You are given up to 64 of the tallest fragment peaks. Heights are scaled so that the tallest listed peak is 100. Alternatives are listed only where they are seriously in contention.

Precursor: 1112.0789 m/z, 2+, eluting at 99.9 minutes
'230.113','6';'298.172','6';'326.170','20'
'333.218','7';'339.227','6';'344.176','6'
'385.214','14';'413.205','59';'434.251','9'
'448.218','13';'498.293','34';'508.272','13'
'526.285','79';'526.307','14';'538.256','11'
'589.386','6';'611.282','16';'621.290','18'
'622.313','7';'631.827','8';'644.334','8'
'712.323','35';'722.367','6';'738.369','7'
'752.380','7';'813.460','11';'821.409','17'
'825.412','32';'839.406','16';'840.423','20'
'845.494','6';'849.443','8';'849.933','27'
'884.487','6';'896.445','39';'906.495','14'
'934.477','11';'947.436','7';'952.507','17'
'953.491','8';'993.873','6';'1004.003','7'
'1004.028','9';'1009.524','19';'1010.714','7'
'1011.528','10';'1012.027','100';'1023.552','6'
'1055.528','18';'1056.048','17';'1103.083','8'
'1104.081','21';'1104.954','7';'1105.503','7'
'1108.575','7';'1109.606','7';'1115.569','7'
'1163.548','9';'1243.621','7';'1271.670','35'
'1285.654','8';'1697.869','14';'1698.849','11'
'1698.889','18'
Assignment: ISPDLPDTIYVLALTYDSAR (very strong, 99%)
Modified residues: none
Formula: C101H159N23O33
Mass error: -1.7 ppm
Share of listed intensity explained: 64%
Bond coverage: 15 of 19
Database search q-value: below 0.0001
Peaks accounted for:
448.218 → y4
611.282 → y5
712.323 → y6
825.412 → y7
896.445 → y8
1009.524 → y9
1271.670 → y11
1697.869 → y15
849.443 → y15++
1012.027 → y18++
1055.528 → y19++
298.172 → b3
413.205 → b4
526.285 → b5
738.369 → b7
839.406 → b8
952.507 → b9
1115.569 → b10
840.423 → y15-H2O++
508.272 → b5-H2O
821.409 → b8-H2O
934.477 → b9-H2O
498.293 → a5
1103.083 → precursor-H2O++
326.170 → int PDL
538.256 → int PDLPD

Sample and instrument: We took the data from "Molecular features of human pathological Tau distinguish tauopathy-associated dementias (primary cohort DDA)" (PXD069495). Organism: Homo sapiens. Recorded for this sample: material: cerebral cortex; clinical group: chronic traumatic encephalopathy; extract: sarkosyl-insoluble fraction. The digest was prepared with trypsin. Acquisition instrument: timsTOF Pro.